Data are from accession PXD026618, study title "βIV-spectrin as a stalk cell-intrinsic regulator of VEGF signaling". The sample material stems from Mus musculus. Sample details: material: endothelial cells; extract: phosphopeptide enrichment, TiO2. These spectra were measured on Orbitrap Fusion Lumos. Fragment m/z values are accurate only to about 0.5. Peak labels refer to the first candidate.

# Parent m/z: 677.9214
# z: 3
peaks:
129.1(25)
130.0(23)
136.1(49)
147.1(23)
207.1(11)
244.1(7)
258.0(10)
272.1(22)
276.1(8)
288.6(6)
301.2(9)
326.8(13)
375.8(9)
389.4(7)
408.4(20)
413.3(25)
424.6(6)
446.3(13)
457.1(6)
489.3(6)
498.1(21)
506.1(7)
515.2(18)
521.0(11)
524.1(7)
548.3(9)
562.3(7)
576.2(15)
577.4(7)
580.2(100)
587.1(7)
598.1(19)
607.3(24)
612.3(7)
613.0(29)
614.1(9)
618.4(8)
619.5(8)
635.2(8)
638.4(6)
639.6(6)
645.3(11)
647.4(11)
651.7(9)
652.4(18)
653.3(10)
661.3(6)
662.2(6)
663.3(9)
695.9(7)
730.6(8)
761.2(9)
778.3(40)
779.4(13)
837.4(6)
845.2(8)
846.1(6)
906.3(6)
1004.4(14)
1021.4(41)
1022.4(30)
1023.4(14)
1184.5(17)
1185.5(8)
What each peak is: 580.2 = b13-H2O(3+); 136.1 = imm(Y); 1021.4 = b8; 778.3 = b6; 1022.4 = b8+i; 129.1 = a1 or y1-H2O; 413.3 = b3; 147.1 = y1; 652.4 = b10-H2O(2+); 1184.5 = b9; 576.2 = b4; 446.3 = y4-H3PO4; 207.1 = b3(2+); 258.0 = y2-H2O; 663.3 = b5; 761.2 = b6-NH3 or y12-H3PO4(2+); 276.1 = y2; 1185.5 = b9+i; 695.9 = b11-H3PO4(2+); 506.1 = y7(2+); 577.4 = b4+i; 661.3 = b10(2+); 906.3 = b7; 288.6 = b4(2+)
Candidates, best first:
  RQQYSDQDYHS(ph)S(ph)TEK, probability 85%
  RQQYSDQDYHS(ph)ST(ph)EK, probability 10%
Modifications: phosphorylation on S11 and phosphorylation on S12
Chemical formula: C77H116N24O37P2
Calculated monoisotopic mass: 2030.7408 Da
Bond coverage: 10 of 14
Measured neutral mass: 2030.742 Da